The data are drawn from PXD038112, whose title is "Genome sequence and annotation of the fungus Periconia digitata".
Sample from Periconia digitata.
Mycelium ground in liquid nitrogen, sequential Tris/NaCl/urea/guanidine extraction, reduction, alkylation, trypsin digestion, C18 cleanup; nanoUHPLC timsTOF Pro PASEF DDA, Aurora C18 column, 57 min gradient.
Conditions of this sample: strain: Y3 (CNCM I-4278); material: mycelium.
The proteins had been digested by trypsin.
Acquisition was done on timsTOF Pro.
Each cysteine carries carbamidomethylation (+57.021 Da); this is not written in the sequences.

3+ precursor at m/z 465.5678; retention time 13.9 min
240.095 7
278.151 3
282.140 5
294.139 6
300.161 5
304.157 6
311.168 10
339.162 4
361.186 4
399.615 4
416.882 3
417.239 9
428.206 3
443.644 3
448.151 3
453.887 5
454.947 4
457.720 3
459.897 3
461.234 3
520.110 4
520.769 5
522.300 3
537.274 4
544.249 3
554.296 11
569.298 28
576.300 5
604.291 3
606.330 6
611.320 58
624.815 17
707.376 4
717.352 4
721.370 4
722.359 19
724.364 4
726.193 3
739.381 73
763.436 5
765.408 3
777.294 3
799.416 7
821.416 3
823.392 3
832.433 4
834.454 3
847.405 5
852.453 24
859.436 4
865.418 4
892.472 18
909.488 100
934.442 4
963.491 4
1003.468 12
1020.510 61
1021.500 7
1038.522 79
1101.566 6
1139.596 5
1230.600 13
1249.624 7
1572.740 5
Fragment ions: {"y8": 909.49, "y9": 1038.52, "y6": 739.38, "y9-H2O": 1020.51, "y5": 611.32, "y10++": 569.30, "y7": 852.45, "y6-NH3": 722.36, "y8-NH3": 892.47, "y11-NH3++": 624.82, "y4": 554.30, "y3": 417.24, "y9-NH3": 1021.50, "b2-H2O": 240.10, "y2": 304.16, "y6-H2O++": 361.19, "y4-NH3": 537.27, "y6-H2O": 721.37, "b3-H2O": 339.16, "int. EGLQ": 428.21, "b8-H2O": 823.39, "precursor-NH3+++": 459.90, "y7-H2O": 834.45}
Match: EQVEGLQGHLER
Est. probability: 0.99
Alternative assignments: n/a
Modifications: none; Molecular formula: C58H95N19O21; Precursor error: -9.6 ppm; Share of listed intensity explained: 74%; Backbone bonds with an ion: 9 of 11; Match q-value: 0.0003; Protein match: Endocytosis protein 3 (PDIGIT_LOCUS7117, A0A9W4UGW1); Protein positions: 371-382; Species: Periconia digitata; Measured neutral mass: 1393.682 Da; Order taken from the database: E1-Q2, E11-R12